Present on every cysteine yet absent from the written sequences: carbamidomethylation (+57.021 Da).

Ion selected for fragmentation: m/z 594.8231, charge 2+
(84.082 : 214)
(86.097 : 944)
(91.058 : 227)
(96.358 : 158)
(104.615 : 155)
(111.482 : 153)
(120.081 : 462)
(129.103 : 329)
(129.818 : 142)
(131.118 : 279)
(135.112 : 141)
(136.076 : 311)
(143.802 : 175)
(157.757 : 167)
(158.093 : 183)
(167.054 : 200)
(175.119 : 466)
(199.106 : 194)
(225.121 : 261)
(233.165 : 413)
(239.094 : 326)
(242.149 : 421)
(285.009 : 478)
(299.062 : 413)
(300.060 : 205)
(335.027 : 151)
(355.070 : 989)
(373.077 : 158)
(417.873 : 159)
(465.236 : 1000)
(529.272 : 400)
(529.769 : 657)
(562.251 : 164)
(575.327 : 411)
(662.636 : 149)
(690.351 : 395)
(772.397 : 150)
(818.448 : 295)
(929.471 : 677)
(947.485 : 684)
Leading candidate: LQEKDIWTR
How sure: very high
Other contenders: none found
Mods: none
Precursor error: +1.5 ppm
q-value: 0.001
From protein: Amine oxidase domain-containing protein (ASPBRDRAFT_38309, A0A1L9UWC2)
Taxon: Aspergillus brasiliensis
Observed mass: 1187.632 Da
Residues whose order the peaks leave open: L1-Q2, I6-T8
Labelled peaks:
(84.082 : 214) [immonium K-17]
(86.097 : 944) [immonium L/I]
(91.058 : 227) [n/a]
(96.358 : 158) [n/a]
(104.615 : 155) [n/a]
(111.482 : 153) [n/a]
(120.081 : 462) [n/a]
(129.103 : 329) [n/a]
(129.818 : 142) [n/a]
(131.118 : 279) [n/a]
(135.112 : 141) [n/a]
(136.076 : 311) [n/a]
(143.802 : 175) [n/a]
(157.757 : 167) [n/a]
(158.093 : 183) [y_1-17]
(167.054 : 200) [n/a]
(175.119 : 466) [y_1]
(199.106 : 194) [n/a]
(225.121 : 261) [b_2-17]
(233.165 : 413) [n/a]
(239.094 : 326) [n/a]
(242.149 : 421) [b_2]
(285.009 : 478) [n/a]
(299.062 : 413) [n/a]
(300.060 : 205) [n/a]
(335.027 : 151) [n/a]
(355.070 : 989) [n/a]
(373.077 : 158) [n/a]
(417.873 : 159) [n/a]
(465.236 : 1000) [n/a]
(529.272 : 400) [y_8-18(2+)]
(529.769 : 657) [y_8-17(2+)]
(562.251 : 164) [n/a]
(575.327 : 411) [y_4]
(662.636 : 149) [n/a]
(690.351 : 395) [y_5]
(772.397 : 150) [n/a]
(818.448 : 295) [y_6]
(929.471 : 677) [y_7-18]
(947.485 : 684) [y_7]

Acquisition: Sample species: Aspergillus brasiliensis CBS 101740. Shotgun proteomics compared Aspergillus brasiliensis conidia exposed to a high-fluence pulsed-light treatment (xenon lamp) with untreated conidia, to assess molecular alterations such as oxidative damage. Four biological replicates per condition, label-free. The sample: strain: CBS 101740; material: conidia; treatment: untreated control; dose: 0 J/cm2. Digestion of the proteins employed trypsin. Run on Q Exactive HF.